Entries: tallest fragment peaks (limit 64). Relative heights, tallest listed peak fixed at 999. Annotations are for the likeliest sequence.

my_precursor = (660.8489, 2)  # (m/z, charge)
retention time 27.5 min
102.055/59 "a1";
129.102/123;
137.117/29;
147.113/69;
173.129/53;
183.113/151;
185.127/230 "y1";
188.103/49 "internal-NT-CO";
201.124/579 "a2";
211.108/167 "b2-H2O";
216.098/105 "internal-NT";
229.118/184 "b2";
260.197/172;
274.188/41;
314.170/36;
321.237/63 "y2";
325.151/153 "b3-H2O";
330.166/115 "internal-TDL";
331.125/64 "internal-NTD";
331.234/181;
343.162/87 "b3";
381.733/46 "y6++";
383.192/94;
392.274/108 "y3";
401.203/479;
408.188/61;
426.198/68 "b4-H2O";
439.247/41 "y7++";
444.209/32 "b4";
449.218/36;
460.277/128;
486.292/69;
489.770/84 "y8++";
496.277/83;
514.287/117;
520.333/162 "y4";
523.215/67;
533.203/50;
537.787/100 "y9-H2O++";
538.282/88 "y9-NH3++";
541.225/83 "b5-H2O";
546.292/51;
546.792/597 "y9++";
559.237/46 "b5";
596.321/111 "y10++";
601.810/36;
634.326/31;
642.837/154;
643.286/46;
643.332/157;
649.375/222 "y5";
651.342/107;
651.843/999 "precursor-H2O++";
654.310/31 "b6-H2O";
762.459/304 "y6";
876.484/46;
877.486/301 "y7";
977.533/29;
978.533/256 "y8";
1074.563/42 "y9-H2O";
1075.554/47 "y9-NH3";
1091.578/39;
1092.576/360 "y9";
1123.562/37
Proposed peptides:
#1 EVNTDLEQAK(+8)R(+10) | 0.99
Elemental formula: C41[13C]12H91N11[15N]6O21
Precursor error: +2.4 ppm
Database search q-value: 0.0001
Taxon: Drosophila melanogaster
Neutral mass: 1319.683 Da

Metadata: The sample comes from Drosophila melanogaster. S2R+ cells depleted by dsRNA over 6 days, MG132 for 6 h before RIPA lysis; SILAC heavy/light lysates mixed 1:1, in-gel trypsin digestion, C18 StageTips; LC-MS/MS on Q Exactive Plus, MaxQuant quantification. The sample: strain: S2R+; material: cells; silac mix: Hakai knockdown (heavy) vs lacZ control knockdown (light), forward. Digested with trypsin. How were the spectra acquired? On Q Exactive Plus, using HCD.